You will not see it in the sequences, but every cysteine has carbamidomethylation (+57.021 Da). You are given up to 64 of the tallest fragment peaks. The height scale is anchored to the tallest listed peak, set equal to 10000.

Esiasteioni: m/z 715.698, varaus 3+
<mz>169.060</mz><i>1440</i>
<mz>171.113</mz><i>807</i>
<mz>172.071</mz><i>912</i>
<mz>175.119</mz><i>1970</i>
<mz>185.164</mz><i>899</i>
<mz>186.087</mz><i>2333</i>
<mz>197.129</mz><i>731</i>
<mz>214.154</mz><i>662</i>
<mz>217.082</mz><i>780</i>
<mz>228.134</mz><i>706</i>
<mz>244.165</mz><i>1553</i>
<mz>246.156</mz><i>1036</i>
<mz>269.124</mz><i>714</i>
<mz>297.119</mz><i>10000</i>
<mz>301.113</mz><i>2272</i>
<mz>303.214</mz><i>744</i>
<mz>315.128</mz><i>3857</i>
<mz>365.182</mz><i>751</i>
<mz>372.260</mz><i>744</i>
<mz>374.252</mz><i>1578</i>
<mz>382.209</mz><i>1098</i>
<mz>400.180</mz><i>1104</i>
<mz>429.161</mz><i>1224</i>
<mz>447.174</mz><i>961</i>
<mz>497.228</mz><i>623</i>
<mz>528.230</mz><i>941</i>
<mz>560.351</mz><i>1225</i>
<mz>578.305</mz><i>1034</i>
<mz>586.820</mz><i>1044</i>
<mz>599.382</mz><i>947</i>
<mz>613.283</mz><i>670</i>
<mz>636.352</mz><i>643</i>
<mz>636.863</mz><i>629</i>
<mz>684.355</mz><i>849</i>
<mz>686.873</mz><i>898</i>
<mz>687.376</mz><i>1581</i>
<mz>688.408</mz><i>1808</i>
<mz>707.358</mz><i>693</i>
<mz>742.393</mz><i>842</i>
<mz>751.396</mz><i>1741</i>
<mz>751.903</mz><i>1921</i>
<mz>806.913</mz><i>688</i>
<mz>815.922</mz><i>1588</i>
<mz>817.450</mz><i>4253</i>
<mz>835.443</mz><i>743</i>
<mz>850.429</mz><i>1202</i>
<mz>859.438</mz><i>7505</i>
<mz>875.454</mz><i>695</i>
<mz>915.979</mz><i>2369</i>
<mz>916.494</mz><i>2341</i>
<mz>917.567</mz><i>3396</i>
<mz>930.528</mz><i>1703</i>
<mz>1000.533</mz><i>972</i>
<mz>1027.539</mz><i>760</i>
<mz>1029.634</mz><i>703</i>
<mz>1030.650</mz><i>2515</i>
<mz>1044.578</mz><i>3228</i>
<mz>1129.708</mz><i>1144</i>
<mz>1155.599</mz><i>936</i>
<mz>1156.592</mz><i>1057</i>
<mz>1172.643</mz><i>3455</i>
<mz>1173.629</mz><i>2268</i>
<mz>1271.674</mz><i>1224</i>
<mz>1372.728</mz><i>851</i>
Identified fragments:
175.119 y_1
303.214 y_2
374.252 y_3
560.351 y_5
688.408 y_6
817.450 y_7
930.528 y_8
1044.578 y_9
1172.643 y_10
586.820 y_10^2+
636.352 y_11^2+
1372.728 y_12
686.873 y_12^2+
751.396 y_13^2+
815.922 y_14^2+
859.438 y_15^2+
915.979 y_16^2+
315.128 b_3
1027.539 y_9-NH3
1155.599 y_10-NH3
578.305 y_10-NH3^2+
742.393 y_13-H2O^2+
806.913 y_14-H2O^2+
850.429 y_15-H2O^2+
169.060 b_2-H2O
297.119 b_3-H2O
497.228 b_5-H2O
171.113 internal VA
186.087 internal GQ
217.082 internal SE
228.134 internal VQ
447.174 internal SEET
751.903 y_13^2+ isotope
What it could be:
1. EGQISEETVQNIEQSVAKR (99%)
Calculated monoisotopic mass: 2144.0709 Da | Bond coverage: 15 of 18 | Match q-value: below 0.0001 | Neutral mass: 2144.072 Da
Apparently also in the isolation window: NGEVLGFIGGIKPK (2+), giving b_2 172.071, y_2 244.165, b_3 301.113, y_3 372.260, b_4 400.180, y_6 599.382

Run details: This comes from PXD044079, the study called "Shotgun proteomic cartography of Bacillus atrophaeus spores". Material from Bacillus atrophaeus ATCC 9372 was analysed. Sample details: strain: ATCC 9372; material: spores; extract: SDS-PAGE single band, trypsin digest. The digesting enzyme was trypsin. The experiment used Q Exactive HF as its mass spectrometer.